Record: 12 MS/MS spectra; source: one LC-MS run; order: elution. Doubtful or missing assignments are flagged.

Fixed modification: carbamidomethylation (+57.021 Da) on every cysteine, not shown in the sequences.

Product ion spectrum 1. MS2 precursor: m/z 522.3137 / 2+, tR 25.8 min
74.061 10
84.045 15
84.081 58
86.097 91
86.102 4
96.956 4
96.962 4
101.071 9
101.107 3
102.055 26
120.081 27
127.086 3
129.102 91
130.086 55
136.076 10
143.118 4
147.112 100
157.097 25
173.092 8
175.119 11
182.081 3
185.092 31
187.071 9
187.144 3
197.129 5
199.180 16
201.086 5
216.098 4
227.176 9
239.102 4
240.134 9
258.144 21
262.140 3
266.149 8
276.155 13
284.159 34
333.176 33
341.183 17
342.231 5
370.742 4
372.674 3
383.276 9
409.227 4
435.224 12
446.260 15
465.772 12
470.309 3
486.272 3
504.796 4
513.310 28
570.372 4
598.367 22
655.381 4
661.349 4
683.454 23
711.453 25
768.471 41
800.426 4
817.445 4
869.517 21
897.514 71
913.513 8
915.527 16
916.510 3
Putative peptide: ILRSQLGEK
Posterior probability: 0.99
Molecular formula: C45H82N14O14; Theoretical neutral mass: 1042.6135 Da; Cleavages seen: 8 of 8; Neutral mass: 1042.613 Da; Residues whose order the peaks leave open: none
Peak assignments: {"147.112": "y1", "276.155": "y2", "333.176": "y3", "446.260": "y4", "661.349": "y6", "817.445": "y7", "409.227": "y7(2+)", "465.772": "y8(2+)", "227.176": "b2", "383.276": "b3", "470.309": "b4", "598.367": "b5", "711.453": "b6", "768.471": "b7", "897.514": "b8", "129.102": "y1-H2O", "130.086": "y1-NH3", "258.144": "y2-H2O", "800.426": "y7-NH3", "913.513": "y8-NH3", "199.180": "a2", "570.372": "a5", "683.454": "a6", "869.517": "a8", "513.310": "p-H2O(2+)", "187.071": "GE internal", "216.098": "SQ internal", "84.045": "E-H2O immonium", "84.081": "K-NH3 immonium", "86.097": "L/I immonium", "101.071": "Q immonium", "101.107": "K immonium", "102.055": "E immonium"}

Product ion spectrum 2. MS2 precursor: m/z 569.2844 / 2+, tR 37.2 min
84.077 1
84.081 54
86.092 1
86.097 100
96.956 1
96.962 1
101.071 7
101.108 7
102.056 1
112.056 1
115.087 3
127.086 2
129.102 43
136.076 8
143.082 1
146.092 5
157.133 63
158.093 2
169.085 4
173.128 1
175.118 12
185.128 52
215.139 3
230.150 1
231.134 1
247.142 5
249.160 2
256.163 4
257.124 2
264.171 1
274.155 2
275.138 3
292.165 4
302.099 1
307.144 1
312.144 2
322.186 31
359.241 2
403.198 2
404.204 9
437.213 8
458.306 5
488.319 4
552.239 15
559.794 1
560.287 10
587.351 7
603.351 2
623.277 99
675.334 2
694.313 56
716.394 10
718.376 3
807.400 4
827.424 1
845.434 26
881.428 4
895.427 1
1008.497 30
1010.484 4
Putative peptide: no confident match
Neutral mass: 1136.554 Da

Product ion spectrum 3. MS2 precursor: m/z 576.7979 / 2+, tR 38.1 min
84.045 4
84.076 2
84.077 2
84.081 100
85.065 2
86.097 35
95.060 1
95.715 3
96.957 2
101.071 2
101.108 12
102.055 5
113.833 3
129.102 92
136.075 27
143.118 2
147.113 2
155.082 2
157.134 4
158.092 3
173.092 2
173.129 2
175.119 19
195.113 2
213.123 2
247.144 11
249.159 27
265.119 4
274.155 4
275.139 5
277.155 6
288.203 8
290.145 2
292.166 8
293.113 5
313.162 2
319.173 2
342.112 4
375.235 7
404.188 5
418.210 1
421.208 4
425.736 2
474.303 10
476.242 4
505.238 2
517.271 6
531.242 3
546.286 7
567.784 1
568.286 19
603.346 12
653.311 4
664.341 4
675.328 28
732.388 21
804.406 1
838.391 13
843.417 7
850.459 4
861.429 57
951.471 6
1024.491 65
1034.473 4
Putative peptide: KYEEEVSLR
Posterior probability: 0.99
Molecular formula: C50H81N13O18; Theoretical neutral mass: 1151.5823 Da; Cleavages seen: 8 of 8; Neutral mass: 1151.581 Da; Residues whose order the peaks leave open: none
Peak assignments: {"175.119": "y1", "288.203": "y2", "375.235": "y3", "474.303": "y4", "603.346": "y5", "732.388": "y6", "861.429": "y7", "1024.491": "y8", "292.166": "b2", "421.208": "b3", "158.092": "y1-NH3", "843.417": "y7-H2O", "274.155": "b2-H2O", "275.139": "b2-NH3", "101.108": "a1", "568.286": "p-NH3(2+)", "265.119": "YE-CO internal", "293.113": "YE internal", "84.045": "E-H2O immonium", "84.081": "K-NH3 immonium", "86.097": "L/I immonium", "102.055": "E immonium", "136.075": "Y immonium"}

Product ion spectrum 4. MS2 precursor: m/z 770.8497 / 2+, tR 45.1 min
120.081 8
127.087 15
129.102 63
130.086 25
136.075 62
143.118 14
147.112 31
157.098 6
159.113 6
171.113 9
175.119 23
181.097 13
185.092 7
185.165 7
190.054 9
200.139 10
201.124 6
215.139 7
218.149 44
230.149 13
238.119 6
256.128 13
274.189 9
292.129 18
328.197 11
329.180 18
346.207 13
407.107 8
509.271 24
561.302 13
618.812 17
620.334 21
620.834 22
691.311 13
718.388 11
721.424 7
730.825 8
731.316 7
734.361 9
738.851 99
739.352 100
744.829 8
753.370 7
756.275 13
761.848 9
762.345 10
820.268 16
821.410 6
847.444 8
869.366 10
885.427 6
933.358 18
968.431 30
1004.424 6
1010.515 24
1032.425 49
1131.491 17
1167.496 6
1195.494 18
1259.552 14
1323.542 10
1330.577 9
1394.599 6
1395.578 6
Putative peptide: [Acetyl]-M[Oxidation]DDREDLVYQAK
Posterior probability: 0.99
Molecular formula: C64H101N17O25S; Theoretical neutral mass: 1539.6875 Da; Cleavages seen: 9 of 11; Neutral mass: 1539.685 Da; Residues whose order the peaks leave open: R4-D6
Peak assignments: {"147.112": "y1", "218.149": "y2", "346.207": "y3", "509.271": "y4", "721.424": "y6", "561.302": "y9(2+)", "618.812": "y10(2+)", "190.054": "b1", "820.268": "b6", "933.358": "b7", "1032.425": "b8", "1195.494": "b9", "1323.542": "b10", "1394.599": "b11", "129.102": "y1-H2O", "130.086": "y1-NH3", "200.139": "y2-H2O", "201.124": "y2-NH3", "328.197": "y3-H2O", "329.180": "y3-NH3", "756.275": "b6-CH4SO", "869.366": "b7-CH4SO", "968.431": "b8-CH4SO", "1131.491": "b9-CH4SO", "1259.552": "b10-CH4SO", "1167.496": "a9", "738.851": "p-CH4SO(2+)", "761.848": "p-H2O(2+)", "762.345": "p-NH3(2+)", "136.075": "Y immonium", "739.352": "p-CH4SO(2+) M+1"}

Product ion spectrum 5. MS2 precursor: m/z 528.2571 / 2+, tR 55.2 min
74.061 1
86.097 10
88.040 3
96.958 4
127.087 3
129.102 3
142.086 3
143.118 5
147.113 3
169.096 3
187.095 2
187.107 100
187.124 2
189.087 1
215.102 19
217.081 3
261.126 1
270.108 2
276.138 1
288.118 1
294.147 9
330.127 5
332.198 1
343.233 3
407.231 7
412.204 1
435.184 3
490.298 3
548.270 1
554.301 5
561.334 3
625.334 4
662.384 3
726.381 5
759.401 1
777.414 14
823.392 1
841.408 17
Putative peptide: DVDTAFLM[Oxidation]K
Posterior probability: 0.99
Molecular formula: C46H74N10O16S; Theoretical neutral mass: 1054.5005 Da; Cleavages seen: 7 of 8; Neutral mass: 1054.500 Da; Residues whose order the peaks leave open: D1-V2
Peak assignments: {"147.113": "y1", "294.147": "y2", "407.231": "y3", "554.301": "y4", "625.334": "y5", "726.381": "y6", "841.408": "y7", "215.102": "b2", "330.127": "b3", "129.102": "y1-H2O", "276.138": "y2-H2O", "343.233": "y3-CH4SO", "490.298": "y4-CH4SO", "561.334": "y5-CH4SO", "662.384": "y6-CH4SO", "777.414": "y7-CH4SO", "823.392": "y7-H2O", "412.204": "y7-H2O(2+)", "88.040": "a1", "187.107": "a2", "189.087": "DT-CO internal", "217.081": "DT internal", "261.126": "LM[Oxidation] internal", "270.108": "DTA-H2O internal", "288.118": "DTA internal", "332.198": "AFL internal", "435.184": "DTAF internal", "74.061": "T immonium", "86.097": "L/I immonium"}

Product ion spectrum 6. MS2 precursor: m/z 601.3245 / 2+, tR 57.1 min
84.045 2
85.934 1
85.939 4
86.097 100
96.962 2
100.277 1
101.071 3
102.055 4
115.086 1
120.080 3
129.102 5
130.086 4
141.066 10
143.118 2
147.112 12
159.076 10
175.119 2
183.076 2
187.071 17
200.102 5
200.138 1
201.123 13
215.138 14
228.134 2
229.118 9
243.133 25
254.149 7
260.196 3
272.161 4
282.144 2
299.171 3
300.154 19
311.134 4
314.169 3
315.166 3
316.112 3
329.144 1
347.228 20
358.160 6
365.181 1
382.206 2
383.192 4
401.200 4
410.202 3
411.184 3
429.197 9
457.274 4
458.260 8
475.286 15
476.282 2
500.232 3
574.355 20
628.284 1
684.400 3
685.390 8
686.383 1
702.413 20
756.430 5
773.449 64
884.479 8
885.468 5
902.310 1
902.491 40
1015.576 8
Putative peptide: ADLEAQVQSLK
Posterior probability: 0.99
Molecular formula: C51H88N14O19; Theoretical neutral mass: 1200.6350 Da; Cleavages seen: 9 of 10; Neutral mass: 1200.634 Da; Residues whose order the peaks leave open: A1-D2
Peak assignments: {"147.112": "y1", "260.196": "y2", "347.228": "y3", "475.286": "y4", "574.355": "y5", "702.413": "y6", "773.449": "y7", "902.491": "y8", "1015.576": "y9", "187.071": "b2", "300.154": "b3", "429.197": "b4", "500.232": "b5", "129.102": "y1-H2O", "130.086": "y1-NH3", "457.274": "y4-H2O", "458.260": "y4-NH3", "684.400": "y6-H2O", "685.390": "y6-NH3", "756.430": "y7-NH3", "884.479": "y8-H2O", "885.468": "y8-NH3", "282.144": "b3-H2O", "411.184": "b4-H2O", "159.076": "a2", "272.161": "a3", "401.200": "a4", "200.102": "AQ internal", "200.138": "QV-CO internal", "201.123": "SL internal", "215.138": "LE-CO internal", "228.134": "QV internal", "229.118": "DL internal", "243.133": "LE internal", "299.171": "AQV internal", "311.134": "EAQ-H2O internal", "314.169": "LEA internal", "315.166": "VQS internal", "329.144": "EAQ internal", "358.160": "DLE internal", "84.045": "E-H2O immonium", "86.097": "L/I immonium", "101.071": "Q immonium", "102.055": "E immonium"}

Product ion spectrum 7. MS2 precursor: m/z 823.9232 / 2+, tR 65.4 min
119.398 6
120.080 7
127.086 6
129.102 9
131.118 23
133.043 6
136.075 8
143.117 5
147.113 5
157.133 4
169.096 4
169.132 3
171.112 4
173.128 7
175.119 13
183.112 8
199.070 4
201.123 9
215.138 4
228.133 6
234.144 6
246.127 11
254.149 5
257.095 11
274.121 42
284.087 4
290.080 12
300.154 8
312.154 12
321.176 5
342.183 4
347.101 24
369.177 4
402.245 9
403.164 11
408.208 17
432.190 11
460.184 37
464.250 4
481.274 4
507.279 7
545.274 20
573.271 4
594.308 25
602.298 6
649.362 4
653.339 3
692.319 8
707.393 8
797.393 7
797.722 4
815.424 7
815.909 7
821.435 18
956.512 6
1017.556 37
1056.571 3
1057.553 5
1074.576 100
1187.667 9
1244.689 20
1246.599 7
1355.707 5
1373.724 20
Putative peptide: LCEGIGPVNISVSSSK
Posterior probability: 0.99
Molecular formula: C69H119N19O25S; Theoretical neutral mass: 1645.8345 Da; Cleavages seen: 13 of 15; Neutral mass: 1645.832 Da; Residues whose order the peaks leave open: L1-C2, P7-V8
Peak assignments: {"147.113": "y1", "234.144": "y2", "321.176": "y3", "408.208": "y4", "507.279": "y5", "594.308": "y6", "707.393": "y7", "821.435": "y8", "1017.556": "y10", "1074.576": "y11", "1187.667": "y12", "1244.689": "y13", "1373.724": "y14", "274.121": "b2", "403.164": "b3", "460.184": "b4", "573.271": "b5", "129.102": "y1-H2O", "1056.571": "y11-H2O", "1057.553": "y11-NH3", "1355.707": "y14-H2O", "246.127": "a2", "432.190": "a4", "545.274": "a5", "143.117": "GI-CO internal", "171.112": "GI internal", "173.128": "IS-CO internal", "183.112": "IS-H2O internal", "201.123": "IS internal", "228.133": "NI internal", "254.149": "GPV internal", "290.080": "CE internal", "300.154": "EGI internal", "347.101": "CEG internal", "133.043": "C(cam) immonium"}

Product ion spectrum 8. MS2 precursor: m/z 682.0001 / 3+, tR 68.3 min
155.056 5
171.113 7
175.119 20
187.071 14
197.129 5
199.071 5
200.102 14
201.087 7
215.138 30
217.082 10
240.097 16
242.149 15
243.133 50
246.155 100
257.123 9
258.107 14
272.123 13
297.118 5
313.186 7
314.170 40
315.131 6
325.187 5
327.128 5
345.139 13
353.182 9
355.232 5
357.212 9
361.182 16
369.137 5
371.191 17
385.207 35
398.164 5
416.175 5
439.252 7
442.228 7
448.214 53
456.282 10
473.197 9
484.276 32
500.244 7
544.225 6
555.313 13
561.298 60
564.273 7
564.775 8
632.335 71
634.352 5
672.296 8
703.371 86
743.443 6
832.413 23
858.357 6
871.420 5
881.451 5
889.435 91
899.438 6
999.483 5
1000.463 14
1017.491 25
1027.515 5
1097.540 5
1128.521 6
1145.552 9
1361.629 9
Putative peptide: LEAAVAQSEQQGEAALSDAR
Posterior probability: 0.99
Molecular formula: C83H138N26O34; Theoretical neutral mass: 2042.9869 Da; Cleavages seen: 17 of 19; Neutral mass: 2042.978 Da; Residues whose order the peaks leave open: L1-E2, S8-E9
Peak assignments: {"175.119": "y1", "246.155": "y2", "361.182": "y3", "448.214": "y4", "561.298": "y5", "632.335": "y6", "703.371": "y7", "832.413": "y8", "889.435": "y9", "1017.491": "y10", "1145.552": "y11", "1361.629": "y13", "243.133": "b2", "314.170": "b3", "385.207": "b4", "484.276": "b5", "555.313": "b6", "899.438": "b9", "871.420": "y9-H2O", "999.483": "y10-H2O", "1000.463": "y10-NH3", "500.244": "y10-H2O(2+)", "1128.521": "y11-NH3", "564.273": "y11-H2O(2+)", "215.138": "a2", "357.212": "a4", "456.282": "a5", "171.113": "AV internal", "187.071": "GE internal", "199.071": "SE-H2O internal", "200.102": "AQ internal", "201.087": "EA internal", "217.082": "SE internal", "240.097": "EQ-H2O internal", "242.149": "AAV internal", "257.123": "QQ internal", "258.107": "EQ internal", "272.123": "EAA internal", "297.118": "QGE-H2O internal", "313.186": "AAVA internal", "315.131": "QGE internal", "327.128": "QSE-H2O internal", "345.139": "QSE internal", "371.191": "EAAV internal", "416.175": "AQSE internal", "473.197": "QSEQ internal", "564.775": "y11-H2O(2+) M+1"}

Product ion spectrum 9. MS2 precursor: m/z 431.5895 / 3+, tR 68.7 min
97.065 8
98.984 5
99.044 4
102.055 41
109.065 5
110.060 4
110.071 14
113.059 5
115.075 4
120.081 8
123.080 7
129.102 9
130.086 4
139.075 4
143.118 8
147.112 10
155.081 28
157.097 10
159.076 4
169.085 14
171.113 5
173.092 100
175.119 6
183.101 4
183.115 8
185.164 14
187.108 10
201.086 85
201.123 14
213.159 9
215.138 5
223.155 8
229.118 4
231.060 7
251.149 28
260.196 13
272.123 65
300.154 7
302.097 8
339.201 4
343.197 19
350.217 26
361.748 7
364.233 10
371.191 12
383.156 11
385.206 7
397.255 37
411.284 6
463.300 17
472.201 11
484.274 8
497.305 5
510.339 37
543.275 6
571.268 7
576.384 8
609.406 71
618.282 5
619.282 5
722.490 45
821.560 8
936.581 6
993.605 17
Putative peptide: AEVGDVIVIHLK
Posterior probability: 0.99
Molecular formula: C59H101N15O17; Theoretical neutral mass: 1291.7500 Da; Cleavages seen: 10 of 11; Neutral mass: 1291.747 Da; Residues whose order the peaks leave open: A1-E2
Peak assignments: {"147.112": "y1", "260.196": "y2", "397.255": "y3", "510.339": "y4", "609.406": "y5", "722.490": "y6", "361.748": "y6(2+)", "821.560": "y7", "411.284": "y7(2+)", "936.581": "y8", "993.605": "y9", "497.305": "y9(2+)", "201.086": "b2", "300.154": "b3", "472.201": "b5", "571.268": "b6", "129.102": "y1-H2O", "130.086": "y1-NH3", "173.092": "a2", "543.275": "a6", "157.097": "VG internal", "185.164": "VI-CO internal", "201.123": "EV-CO internal", "213.159": "VI internal", "223.155": "IH-CO internal", "229.118": "EV internal", "251.149": "IH internal", "272.123": "VGD internal", "350.217": "VIH internal", "364.233": "IHL internal", "371.191": "VGDV internal", "385.206": "GDVI internal", "463.300": "IVIH internal", "102.055": "E immonium", "110.071": "H immonium"}

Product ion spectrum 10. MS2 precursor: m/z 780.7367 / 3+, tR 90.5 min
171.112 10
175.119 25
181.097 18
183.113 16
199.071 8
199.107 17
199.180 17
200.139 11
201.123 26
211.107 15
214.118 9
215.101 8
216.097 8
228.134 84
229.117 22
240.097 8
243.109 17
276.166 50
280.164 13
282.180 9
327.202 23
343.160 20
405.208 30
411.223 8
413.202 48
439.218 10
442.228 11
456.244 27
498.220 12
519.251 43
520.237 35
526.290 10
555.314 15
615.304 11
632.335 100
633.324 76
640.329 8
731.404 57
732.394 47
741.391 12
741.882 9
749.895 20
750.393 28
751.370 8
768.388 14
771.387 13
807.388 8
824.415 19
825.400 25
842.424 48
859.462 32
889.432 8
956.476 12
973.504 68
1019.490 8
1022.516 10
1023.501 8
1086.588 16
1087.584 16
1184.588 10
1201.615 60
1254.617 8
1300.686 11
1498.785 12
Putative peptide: LNVEVDTAPTVDLNQVLNETR
Posterior probability: 0.99
Molecular formula: C99H166N28O37; Theoretical neutral mass: 2339.1969 Da; Cleavages seen: 17 of 20; Neutral mass: 2339.188 Da; Residues whose order the peaks leave open: L1-N2, D6-T7, P9-T10
Peak assignments: {"175.119": "y1", "276.166": "y2", "405.208": "y3", "519.251": "y4", "632.335": "y5", "731.404": "y6", "859.462": "y7", "973.504": "y8", "1086.588": "y9", "1201.615": "y10", "1300.686": "y11", "1498.785": "y13", "749.895": "y13(2+)", "228.134": "b2", "327.202": "b3", "456.244": "b4", "555.314": "b5", "771.387": "b7", "842.424": "b8", "1254.617": "b12", "615.304": "y5-NH3", "956.476": "y8-NH3", "1184.588": "y10-NH3", "211.107": "b2-NH3", "439.218": "b4-NH3", "824.415": "b8-H2O", "825.400": "b8-NH3", "1022.516": "b10-H2O", "1023.501": "b10-NH3", "200.139": "a2", "171.112": "PT-CO internal", "181.097": "PT-H2O internal", "183.113": "TV-H2O internal", "199.107": "PT internal", "201.123": "TV internal", "214.118": "NV internal", "215.101": "VD internal", "229.117": "VE internal", "243.109": "NQ internal", "343.160": "NVE internal", "413.202": "PTVD internal", "442.228": "NVEV internal", "526.290": "PTVDL internal", "640.329": "PTVDLN internal", "750.393": "y13(2+) M+1", "1087.584": "y9 M+1"}

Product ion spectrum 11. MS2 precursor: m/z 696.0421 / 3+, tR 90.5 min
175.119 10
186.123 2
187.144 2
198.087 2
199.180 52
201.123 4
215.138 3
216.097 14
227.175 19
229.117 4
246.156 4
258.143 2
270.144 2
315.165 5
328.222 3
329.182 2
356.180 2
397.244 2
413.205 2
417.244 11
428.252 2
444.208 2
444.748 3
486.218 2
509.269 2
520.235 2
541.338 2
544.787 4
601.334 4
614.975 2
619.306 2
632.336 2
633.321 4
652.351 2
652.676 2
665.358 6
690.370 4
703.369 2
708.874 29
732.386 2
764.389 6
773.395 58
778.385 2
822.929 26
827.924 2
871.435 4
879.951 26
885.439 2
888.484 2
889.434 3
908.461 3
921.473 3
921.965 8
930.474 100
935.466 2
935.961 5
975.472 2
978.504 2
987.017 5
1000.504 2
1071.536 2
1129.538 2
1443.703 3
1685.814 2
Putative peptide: LITNVESQLAEIRSDLER
Posterior probability: 0.99
Molecular formula: C88H152N26O32; Theoretical neutral mass: 2085.1066 Da; Cleavages seen: 14 of 17; Neutral mass: 2085.104 Da; Residues whose order the peaks leave open: I12-R13, S14-D15, L16-E17
Peak assignments: {"175.119": "y1", "417.244": "y3", "619.306": "y5", "888.484": "y7", "444.748": "y7(2+)", "509.269": "y8(2+)", "544.787": "y9(2+)", "601.334": "y10(2+)", "665.358": "y11(2+)", "708.874": "y12(2+)", "773.395": "y13(2+)", "822.929": "y14(2+)", "879.951": "y15(2+)", "930.474": "y16(2+)", "987.017": "y17(2+)", "227.175": "b2", "328.222": "b3", "541.338": "b5", "1000.504": "y8-NH3", "1071.536": "y9-NH3", "764.389": "y13-H2O(2+)", "871.435": "y15-NH3(2+)", "921.473": "y16-H2O(2+)", "921.965": "y16-NH3(2+)", "978.504": "y17-NH3(2+)", "199.180": "a2", "690.370": "p-NH3(3+)", "187.144": "IT-CO internal", "198.087": "TN-H2O internal", "201.123": "VE-CO internal", "215.138": "IT internal", "216.097": "TN internal", "229.117": "VE internal", "315.165": "TNV internal", "329.182": "ITN internal", "428.252": "ITNV internal", "444.208": "TNVE internal"}

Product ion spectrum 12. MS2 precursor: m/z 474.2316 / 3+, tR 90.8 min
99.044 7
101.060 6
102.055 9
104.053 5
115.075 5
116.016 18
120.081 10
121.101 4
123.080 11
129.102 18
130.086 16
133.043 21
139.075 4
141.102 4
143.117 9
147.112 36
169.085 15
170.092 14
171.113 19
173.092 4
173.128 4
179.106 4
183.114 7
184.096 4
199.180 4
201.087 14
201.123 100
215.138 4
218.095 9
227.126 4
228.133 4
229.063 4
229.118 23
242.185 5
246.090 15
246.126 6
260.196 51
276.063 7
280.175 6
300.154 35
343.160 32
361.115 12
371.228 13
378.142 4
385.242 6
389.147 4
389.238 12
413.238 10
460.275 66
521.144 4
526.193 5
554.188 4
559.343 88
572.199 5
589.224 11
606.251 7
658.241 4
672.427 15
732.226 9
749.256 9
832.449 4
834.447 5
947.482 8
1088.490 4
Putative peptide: DLNMDCIVAEIK
Posterior probability: 0.99
Molecular formula: C59H101N15O21S2; Theoretical neutral mass: 1419.6738 Da; Cleavages seen: 10 of 11; Neutral mass: 1419.673 Da; Residues whose order the peaks leave open: D1-L2
Peak assignments: {"147.112": "y1", "260.196": "y2", "389.238": "y3", "460.275": "y4", "559.343": "y5", "280.175": "y5(2+)", "672.427": "y6", "832.449": "y7", "947.482": "y8", "229.118": "b2", "343.160": "b3", "589.224": "b5", "749.256": "b6", "129.102": "y1-H2O", "130.086": "y1-NH3", "242.185": "y2-H2O", "371.228": "y3-H2O", "572.199": "b5-NH3", "732.226": "b6-NH3", "201.123": "a2", "143.117": "VA-CO internal", "171.113": "VA internal", "173.092": "AE-CO internal", "201.087": "AE internal", "218.095": "NM-CO internal", "228.133": "LN internal", "246.090": "NM internal", "276.063": "DC internal", "300.154": "VAE internal", "361.115": "NMD internal", "389.147": "DCI internal", "413.238": "IVAE internal", "521.144": "NMDC internal", "102.055": "E immonium", "104.053": "M immonium", "133.043": "C(cam) immonium"}

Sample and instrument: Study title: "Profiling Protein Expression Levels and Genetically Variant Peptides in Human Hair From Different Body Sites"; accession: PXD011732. This one is from Homo sapiens. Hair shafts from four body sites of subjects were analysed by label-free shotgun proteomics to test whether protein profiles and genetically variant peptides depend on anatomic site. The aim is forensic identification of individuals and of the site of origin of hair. Protein cleavage by trypsin. Spectra were acquired by HCD fragmentation; the instrument was Q Exactive.